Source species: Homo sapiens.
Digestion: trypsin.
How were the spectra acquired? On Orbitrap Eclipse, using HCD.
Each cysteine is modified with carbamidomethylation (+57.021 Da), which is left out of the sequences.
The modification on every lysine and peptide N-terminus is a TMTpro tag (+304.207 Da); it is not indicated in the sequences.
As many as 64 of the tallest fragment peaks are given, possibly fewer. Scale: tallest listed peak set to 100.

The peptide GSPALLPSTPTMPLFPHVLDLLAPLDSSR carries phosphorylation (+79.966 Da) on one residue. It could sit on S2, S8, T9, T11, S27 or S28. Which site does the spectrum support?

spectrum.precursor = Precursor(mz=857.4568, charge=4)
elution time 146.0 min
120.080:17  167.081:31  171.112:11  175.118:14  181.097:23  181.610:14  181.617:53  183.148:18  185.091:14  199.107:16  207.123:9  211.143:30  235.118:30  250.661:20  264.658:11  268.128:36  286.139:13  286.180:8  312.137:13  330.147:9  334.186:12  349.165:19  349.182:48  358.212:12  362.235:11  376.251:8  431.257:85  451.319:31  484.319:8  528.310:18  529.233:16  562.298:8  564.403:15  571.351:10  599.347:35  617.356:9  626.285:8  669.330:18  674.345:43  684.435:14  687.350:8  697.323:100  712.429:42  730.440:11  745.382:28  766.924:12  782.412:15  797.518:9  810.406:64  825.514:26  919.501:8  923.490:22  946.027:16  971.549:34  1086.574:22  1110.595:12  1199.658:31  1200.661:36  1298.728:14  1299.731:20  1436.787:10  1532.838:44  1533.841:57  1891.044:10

Site: S2. Peptide: GS[Phospho]PALLPSTPTMPLFPHVLDLLAPLDSSR. Putting the modification on S2 matches b4 at 697.323, b5 at 810.406 and b6 at 923.490; putting it on S8 does not. S2, not T9, is consistent with b4 at 697.323, b5 at 810.406 and b6 at 923.490. The site that agrees with b4 at 697.323, b5 at 810.406 and b6 at 923.490 is S2 and not T11.

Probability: 99%
Identified fragments: 175.118 y1 +R, 349.182 y3 +SS, 674.345 y6 +PLD, 745.382 y7 +A, 971.549 y9 +LL, 1086.574 y10 +D, 1199.658 y11 +L, 1298.728 y12 +V, 1532.838 y14 +PH, 766.924 y14^2+, 362.235 b1 +G, 529.233 b2 +S[Phospho], 626.285 b3 +P, 697.323 b4 +A, 810.406 b5 +L, 923.490 b6 +L, 431.257 b2-H3PO4, 528.310 b3-H3PO4, 599.347 b4-H3PO4, 712.429 b5-H3PO4, 825.514 b6-H3PO4, 669.330 a4, 782.412 a5, 167.081 internal PS-H2O, 171.112 internal TP-CO, 181.097 internal TP-H2O, 183.148 internal LP-CO, 185.091 internal PS, 199.107 internal TP, 207.123 internal PH-CO, 211.143 internal LP, 235.118 internal PH, 268.128 internal PST-H2O, 286.139 internal PST, 312.137 internal PTM-H2O, 330.147 internal PTM, 334.186 internal PHV, 358.212 internal PLF, 562.298 internal PHVLD, 687.350 internal PTMPLF, 120.080 immonium F, 1200.661 y11 13C, 1299.731 y12 13C, 1533.841 y14 13C